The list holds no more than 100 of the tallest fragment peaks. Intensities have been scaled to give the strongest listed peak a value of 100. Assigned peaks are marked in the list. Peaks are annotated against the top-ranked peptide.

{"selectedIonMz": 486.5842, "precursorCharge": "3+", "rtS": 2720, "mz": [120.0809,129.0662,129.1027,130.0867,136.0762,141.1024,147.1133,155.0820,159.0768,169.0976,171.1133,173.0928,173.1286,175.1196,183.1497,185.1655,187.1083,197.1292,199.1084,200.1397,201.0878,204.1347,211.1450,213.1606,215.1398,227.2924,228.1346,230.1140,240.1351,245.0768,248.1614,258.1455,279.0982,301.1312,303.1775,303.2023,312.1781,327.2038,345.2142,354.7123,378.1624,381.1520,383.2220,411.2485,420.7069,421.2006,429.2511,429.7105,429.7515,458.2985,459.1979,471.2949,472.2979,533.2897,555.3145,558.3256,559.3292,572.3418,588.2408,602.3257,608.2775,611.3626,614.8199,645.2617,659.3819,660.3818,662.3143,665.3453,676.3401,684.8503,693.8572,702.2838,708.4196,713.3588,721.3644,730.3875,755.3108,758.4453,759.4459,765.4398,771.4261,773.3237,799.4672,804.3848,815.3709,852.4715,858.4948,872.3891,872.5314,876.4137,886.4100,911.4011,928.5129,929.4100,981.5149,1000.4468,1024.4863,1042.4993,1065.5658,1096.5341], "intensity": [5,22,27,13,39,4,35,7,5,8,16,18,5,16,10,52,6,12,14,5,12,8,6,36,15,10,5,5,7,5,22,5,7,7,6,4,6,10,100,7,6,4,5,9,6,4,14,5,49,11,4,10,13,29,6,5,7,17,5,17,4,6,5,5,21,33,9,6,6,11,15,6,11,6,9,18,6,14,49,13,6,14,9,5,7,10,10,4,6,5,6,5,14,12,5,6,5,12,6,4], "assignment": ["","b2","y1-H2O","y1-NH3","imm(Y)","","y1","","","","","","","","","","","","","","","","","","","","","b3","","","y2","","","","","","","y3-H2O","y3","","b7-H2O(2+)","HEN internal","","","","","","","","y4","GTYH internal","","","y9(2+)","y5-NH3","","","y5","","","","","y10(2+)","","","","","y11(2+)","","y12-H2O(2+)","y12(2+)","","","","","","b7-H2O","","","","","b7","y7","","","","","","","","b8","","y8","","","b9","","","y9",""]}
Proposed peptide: AGTYHENINIPTK [confident]
Molecular formula: C64H100N18O21
Precursor mass error: -0.2 ppm
Cleavages seen: 12 of 12
Precursor neutral mass: 1456.731 Da

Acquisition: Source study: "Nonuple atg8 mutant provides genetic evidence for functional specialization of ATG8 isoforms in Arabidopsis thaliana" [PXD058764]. Species: Arabidopsis thaliana. Experimental condition: strain: Col-0; material: seedlings, 7-day-old; extract: streptavidin pull-down of biotinylated proteins, on-bead trypsin digest. The enzyme used for digestion was trypsin. MS2 spectra: HCD, acquired on Orbitrap Exploris 480.